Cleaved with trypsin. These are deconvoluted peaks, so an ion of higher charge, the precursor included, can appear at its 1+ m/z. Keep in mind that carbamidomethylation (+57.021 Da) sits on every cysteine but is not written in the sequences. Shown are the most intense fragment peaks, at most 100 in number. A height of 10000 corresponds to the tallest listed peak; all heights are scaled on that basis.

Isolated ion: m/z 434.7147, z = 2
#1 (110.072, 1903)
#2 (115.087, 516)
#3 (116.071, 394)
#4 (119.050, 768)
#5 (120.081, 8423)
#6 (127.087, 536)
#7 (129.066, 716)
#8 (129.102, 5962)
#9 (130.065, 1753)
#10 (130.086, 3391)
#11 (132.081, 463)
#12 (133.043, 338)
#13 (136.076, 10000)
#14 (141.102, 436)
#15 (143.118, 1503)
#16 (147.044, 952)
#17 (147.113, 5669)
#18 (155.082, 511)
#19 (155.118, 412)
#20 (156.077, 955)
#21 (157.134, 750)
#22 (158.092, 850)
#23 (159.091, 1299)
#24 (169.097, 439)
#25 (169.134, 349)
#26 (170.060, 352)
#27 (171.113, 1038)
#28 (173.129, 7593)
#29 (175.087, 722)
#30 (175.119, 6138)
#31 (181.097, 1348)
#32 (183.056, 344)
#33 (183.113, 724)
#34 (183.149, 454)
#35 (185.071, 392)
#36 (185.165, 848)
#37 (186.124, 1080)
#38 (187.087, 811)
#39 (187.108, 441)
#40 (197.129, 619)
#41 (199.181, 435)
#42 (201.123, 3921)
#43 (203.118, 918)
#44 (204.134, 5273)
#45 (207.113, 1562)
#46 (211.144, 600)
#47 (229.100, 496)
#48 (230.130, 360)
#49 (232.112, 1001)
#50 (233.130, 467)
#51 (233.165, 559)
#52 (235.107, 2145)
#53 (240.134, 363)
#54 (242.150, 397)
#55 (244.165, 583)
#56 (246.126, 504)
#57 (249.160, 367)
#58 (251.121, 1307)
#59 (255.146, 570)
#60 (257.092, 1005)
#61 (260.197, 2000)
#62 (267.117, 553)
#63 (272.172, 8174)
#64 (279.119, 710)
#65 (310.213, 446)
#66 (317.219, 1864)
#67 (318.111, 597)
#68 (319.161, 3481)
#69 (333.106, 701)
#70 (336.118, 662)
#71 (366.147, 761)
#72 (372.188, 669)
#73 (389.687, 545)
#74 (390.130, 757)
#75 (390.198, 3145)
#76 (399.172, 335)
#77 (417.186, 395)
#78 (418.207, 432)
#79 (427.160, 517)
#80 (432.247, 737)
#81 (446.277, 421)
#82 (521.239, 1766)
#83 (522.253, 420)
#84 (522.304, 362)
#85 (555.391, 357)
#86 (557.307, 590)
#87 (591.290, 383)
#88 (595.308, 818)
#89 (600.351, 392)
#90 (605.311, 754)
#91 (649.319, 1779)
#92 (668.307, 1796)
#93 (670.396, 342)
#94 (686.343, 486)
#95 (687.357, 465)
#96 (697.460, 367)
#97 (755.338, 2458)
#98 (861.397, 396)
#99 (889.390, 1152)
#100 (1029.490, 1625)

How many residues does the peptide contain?
8 residues.

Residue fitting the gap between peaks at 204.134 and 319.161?
Observed 115.027, residue mass 115.027, matched to aspartate (D).

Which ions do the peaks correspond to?
147.113 y1, 204.134 y2, 319.161 y3, 390.198 y4, 521.239 y5, 668.307 y6, 755.338 y7, 201.123 b2, 129.102 y1-H2O, 130.086 y1-NH3, 186.124 y2-H2O, 187.108 y2-NH3, 372.188 y4-H2O, 187.087 y4-NH3++, 183.113 b2-H2O, 173.129 a2, 318.111 int MAD, 366.147 int SFM, 120.081 imm F

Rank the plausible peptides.
ISFMADGK (confidence 0.99)

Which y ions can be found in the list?
y1, y2, y3, y4, y5, y6 and y7.

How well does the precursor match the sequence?
The error is -1.4 ppm, given a calculated m/z of 434.7153.

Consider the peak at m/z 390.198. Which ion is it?
At m/z 390.198 the ion is y4, which denotes the last 4 residues (ADGK), charge 1+.